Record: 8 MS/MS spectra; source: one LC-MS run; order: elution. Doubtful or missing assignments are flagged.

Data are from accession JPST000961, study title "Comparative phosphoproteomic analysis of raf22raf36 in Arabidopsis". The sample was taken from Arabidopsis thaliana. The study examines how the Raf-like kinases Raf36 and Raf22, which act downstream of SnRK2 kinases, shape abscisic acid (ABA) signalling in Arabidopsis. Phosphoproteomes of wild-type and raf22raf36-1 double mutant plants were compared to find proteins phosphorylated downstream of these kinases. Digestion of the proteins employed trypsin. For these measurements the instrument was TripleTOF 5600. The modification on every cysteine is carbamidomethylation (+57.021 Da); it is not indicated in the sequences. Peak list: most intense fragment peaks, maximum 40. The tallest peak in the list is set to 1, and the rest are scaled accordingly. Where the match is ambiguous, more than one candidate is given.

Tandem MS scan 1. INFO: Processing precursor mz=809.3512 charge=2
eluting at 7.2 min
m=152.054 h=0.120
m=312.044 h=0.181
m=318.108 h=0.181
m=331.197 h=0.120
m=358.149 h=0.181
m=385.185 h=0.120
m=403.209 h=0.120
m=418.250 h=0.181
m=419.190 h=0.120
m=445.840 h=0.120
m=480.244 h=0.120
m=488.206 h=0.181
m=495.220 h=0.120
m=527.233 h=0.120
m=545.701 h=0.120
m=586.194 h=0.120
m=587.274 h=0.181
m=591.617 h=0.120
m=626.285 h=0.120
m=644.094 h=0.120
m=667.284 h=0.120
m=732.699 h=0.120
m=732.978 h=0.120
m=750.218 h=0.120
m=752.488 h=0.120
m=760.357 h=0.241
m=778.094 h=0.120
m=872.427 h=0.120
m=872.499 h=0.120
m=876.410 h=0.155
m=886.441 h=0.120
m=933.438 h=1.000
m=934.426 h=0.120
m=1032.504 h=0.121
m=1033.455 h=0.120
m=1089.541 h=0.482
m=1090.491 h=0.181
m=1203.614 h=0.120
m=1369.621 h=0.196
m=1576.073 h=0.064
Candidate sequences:
1) T[+79.9663]M[+15.9949]SLGVGGNGETSGVR	50%
2) TM[+15.9949]S[+79.9663]LGVGGNGETSGVR	40%
Fragment annotation (first sequence):
318.108 b3-H3PO4
586.194 b5
760.357 precursor-H3PO4(2+)
876.410 y9
933.438 y10
1032.504 y11
1089.541 y12

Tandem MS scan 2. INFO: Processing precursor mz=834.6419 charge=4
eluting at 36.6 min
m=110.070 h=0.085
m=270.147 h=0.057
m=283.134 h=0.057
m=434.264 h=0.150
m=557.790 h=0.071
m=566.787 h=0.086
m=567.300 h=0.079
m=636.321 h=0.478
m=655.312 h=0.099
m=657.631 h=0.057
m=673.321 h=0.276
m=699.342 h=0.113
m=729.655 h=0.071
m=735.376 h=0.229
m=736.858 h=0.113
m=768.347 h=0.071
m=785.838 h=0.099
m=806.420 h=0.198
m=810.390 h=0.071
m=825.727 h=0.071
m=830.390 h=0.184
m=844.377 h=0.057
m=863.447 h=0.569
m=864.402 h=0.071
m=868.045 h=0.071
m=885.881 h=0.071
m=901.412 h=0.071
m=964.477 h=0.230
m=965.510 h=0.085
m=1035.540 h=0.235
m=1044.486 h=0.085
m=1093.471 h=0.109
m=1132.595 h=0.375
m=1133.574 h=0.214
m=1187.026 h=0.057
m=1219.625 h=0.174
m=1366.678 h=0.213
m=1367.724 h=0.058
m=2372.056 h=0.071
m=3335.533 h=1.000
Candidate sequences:
1) KTDGSTT[+79.9663]PAYAHGQHHSIFSPATGAVSDSSLK	40%
2) KTDGS[+79.9663]TTPAYAHGQHHSIFSPATGAVSDSSLK	20%
3) KTDGST[+79.9663]TPAYAHGQHHSIFSPATGAVSDSSLK	10%
4) KT[+79.9663]DGSTTPAYAHGQHHSIFSPATGAVSDSSLK	10%
Fragment annotation (first sequence):
110.070 imm(H)
270.147 internal-PAT
434.264 y4
557.790 y12-H2O(2+)
566.787 y12(2+)
636.321 y6
673.321 b7-H3PO4
735.376 y7
806.420 y8
830.390 precursor-NH3(4+)
863.447 y9
964.477 y10
1035.540 y11
1093.471 b20-H2O(2+)
1132.595 y12
1219.625 y13
1366.678 y14
2372.056 b22
3335.533 precursor

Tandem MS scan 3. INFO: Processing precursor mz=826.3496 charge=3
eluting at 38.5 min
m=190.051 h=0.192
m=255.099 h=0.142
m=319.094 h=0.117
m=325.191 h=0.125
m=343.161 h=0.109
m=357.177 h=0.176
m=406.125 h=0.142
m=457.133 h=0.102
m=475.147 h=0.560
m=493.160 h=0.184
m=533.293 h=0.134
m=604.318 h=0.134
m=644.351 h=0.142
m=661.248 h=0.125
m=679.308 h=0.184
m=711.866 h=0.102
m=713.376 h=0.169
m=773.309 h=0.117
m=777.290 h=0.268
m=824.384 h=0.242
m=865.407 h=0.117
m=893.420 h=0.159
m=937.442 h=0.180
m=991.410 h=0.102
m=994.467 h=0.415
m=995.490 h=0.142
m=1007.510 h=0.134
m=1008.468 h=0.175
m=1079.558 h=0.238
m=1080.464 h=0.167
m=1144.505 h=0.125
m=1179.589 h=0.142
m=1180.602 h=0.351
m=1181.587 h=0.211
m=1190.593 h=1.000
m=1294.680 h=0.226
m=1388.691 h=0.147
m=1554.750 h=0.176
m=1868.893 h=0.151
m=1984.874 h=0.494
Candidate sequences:
1) [+42.0106]-M[+15.9949]ESSPASSSS[+79.9663]PTPVTDSSADSLAK	55%
2) [+42.0106]-M[+15.9949]ESSPASS[+79.9663]SSPTPVTDSSADSLAK	10%
3) [+42.0106]-M[+15.9949]ESSPAS[+79.9663]SSSPTPVTDSSADSLAK	10%
4) [+42.0106]-M[+15.9949]ESSPASSS[+79.9663]SPTPVTDSSADSLAK	10%
Fragment annotation (first sequence):
190.051 b1
255.099 b2-CH4SO
319.094 b2
343.161 internal-SSPA
406.125 b3
475.147 b4-H2O
493.160 b4
533.293 y5
661.248 b6
893.420 y9
994.467 y10
1144.505 y23(2+)
1190.593 y12
1388.691 y14
1984.874 y20

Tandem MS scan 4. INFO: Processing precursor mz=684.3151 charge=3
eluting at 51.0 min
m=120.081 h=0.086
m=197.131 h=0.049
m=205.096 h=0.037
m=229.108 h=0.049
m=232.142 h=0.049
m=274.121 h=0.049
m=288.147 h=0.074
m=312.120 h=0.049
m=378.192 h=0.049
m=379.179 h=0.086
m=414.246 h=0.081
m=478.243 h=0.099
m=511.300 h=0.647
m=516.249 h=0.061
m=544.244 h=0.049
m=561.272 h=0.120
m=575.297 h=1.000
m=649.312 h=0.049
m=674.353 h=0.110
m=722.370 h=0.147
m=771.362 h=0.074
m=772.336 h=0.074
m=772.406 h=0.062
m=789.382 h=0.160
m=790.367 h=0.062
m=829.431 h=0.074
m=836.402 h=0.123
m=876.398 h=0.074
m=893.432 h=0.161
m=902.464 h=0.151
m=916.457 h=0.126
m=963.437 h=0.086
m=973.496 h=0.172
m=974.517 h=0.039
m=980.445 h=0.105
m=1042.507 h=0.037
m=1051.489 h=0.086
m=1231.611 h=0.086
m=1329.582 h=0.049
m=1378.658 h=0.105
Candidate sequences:
1) S[+79.9663]YTNLLDLASGNFPVM[+15.9949]GR	80%
2) SYT[+79.9663]NLLDLASGNFPVM[+15.9949]GR	15%
Fragment annotation (first sequence):
120.081 imm(F)
232.142 y2
288.147 y5(2+)
379.179 y3
414.246 y4-CH4SO
478.243 y4
511.300 y5-CH4SO
561.272 b5-H3PO4
575.297 y5
674.353 b6-H3PO4
722.370 y6
772.336 b6
772.406 y7-CH4SO
789.382 b7-H3PO4
829.431 y8-CH4SO
836.402 y7
876.398 y8-NH3
893.432 y8
902.464 b8-H3PO4
963.437 y9-NH3
973.496 b9-H3PO4
980.445 y9
1051.489 y10
1231.611 b12-H3PO4
1329.582 b12
1378.658 b13-H3PO4

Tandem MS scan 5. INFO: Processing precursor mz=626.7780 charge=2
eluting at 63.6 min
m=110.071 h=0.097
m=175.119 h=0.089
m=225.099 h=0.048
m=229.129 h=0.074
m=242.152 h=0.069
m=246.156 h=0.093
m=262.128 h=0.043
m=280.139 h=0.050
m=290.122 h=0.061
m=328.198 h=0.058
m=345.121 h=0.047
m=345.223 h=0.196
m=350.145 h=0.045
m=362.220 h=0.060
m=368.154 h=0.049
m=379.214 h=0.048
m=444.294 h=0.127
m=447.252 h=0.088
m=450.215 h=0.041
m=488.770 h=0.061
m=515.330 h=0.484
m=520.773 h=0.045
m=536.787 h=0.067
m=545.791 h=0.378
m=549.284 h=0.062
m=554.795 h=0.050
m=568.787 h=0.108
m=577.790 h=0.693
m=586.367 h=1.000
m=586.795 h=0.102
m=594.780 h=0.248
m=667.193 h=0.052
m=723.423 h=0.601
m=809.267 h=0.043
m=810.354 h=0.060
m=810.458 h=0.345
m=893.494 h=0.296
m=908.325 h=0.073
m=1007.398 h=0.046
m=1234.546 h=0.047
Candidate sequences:
1) GGM[+15.9949]T[+79.9663]SHAAVVAR	98%
Fragment annotation:
110.071 imm(H)
175.119 y1
225.099 internal-SH
229.129 y2-NH3
246.156 y2
280.139 internal-HAA
328.198 y3-NH3
345.121 b4-H3PO4
345.223 y3
362.220 y7(2+)
444.294 y4
447.252 y9-H3PO4(2+)
515.330 y5
520.773 y10-H3PO4(2+)
549.284 y11-H3PO4(2+)
577.790 precursor-H3PO4(2+)
586.367 y6
594.780 precursor-CH4SO(2+)
667.193 b6
723.423 y7
809.267 b8
810.354 b9-H3PO4
810.458 y8
893.494 y9-H3PO4
908.325 b9
1007.398 b10

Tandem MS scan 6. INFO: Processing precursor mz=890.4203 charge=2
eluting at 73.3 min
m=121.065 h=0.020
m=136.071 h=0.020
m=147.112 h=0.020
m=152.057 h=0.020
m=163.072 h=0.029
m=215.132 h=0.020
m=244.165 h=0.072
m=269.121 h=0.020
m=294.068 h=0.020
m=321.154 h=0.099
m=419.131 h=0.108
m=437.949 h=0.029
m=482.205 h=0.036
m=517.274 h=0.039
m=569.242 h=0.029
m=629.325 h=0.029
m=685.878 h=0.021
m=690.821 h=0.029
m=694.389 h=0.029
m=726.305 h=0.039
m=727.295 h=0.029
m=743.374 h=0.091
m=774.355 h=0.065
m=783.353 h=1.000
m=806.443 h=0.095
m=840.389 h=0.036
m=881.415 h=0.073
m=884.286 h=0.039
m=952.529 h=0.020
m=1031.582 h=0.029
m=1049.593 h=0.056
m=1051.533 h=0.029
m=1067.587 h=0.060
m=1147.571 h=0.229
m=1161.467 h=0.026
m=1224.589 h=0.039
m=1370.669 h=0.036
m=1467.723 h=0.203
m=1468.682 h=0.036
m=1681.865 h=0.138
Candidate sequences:
1) LTPPGS[+79.9663]PPILSASGT[+79.9663]PK	85%
2) LTPPGS[+79.9663]PPILSAS[+79.9663]GTPK	10%
Fragment annotation (first sequence):
147.112 y1
244.165 y2
419.131 internal-PPGS[+79.9663]
482.205 y4
569.242 y5
629.325 y7-H3PO4
726.305 y14-NH3(2+)
727.295 y7
774.355 y15-H2O(2+)
783.353 y15(2+)
840.389 y8
881.415 precursor-H2O(2+)
952.529 y10-H3PO4
1049.593 y11-H3PO4
1147.571 y11
1370.669 y14-H3PO4
1467.723 y15-H3PO4

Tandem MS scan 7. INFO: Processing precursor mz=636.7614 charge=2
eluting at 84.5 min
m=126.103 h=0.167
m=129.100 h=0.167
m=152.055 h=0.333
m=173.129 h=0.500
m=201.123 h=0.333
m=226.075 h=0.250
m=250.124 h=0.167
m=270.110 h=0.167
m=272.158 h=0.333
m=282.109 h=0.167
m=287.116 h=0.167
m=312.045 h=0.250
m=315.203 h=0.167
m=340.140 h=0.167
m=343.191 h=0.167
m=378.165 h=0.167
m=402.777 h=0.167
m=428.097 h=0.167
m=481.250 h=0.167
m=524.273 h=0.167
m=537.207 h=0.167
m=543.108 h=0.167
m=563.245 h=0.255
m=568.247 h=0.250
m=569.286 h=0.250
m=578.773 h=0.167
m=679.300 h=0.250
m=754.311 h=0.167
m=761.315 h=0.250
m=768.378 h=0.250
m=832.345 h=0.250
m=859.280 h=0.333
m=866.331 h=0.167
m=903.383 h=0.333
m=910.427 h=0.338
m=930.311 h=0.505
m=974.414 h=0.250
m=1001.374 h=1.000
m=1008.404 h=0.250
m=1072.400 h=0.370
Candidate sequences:
1) ALSAAAHQS[+79.9663]T[+79.9663]R	85%
Fragment annotation:
272.158 b3
343.191 b4
761.315 y6-H3PO4
832.345 y7-H3PO4
859.280 y6
903.383 y8-H3PO4
930.311 y7
1001.374 y8

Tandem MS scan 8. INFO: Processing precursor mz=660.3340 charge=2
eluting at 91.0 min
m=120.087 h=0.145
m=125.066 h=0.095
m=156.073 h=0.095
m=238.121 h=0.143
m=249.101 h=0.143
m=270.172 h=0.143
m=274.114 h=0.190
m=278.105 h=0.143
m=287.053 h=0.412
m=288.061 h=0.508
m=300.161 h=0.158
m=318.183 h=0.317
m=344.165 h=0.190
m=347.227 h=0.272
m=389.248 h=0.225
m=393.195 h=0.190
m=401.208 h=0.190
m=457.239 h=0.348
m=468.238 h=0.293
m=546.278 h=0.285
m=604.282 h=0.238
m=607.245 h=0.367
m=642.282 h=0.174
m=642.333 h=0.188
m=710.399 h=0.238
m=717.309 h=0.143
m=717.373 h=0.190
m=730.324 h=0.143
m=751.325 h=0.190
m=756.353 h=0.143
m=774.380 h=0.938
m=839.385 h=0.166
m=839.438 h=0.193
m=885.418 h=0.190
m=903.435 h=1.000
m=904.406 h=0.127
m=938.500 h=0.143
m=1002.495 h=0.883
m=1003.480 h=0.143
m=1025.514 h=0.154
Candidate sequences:
1) M[+15.9949]LREVEEIER	85%
Fragment annotation:
546.278 b4
774.380 b6
885.418 b7-H2O
903.435 b7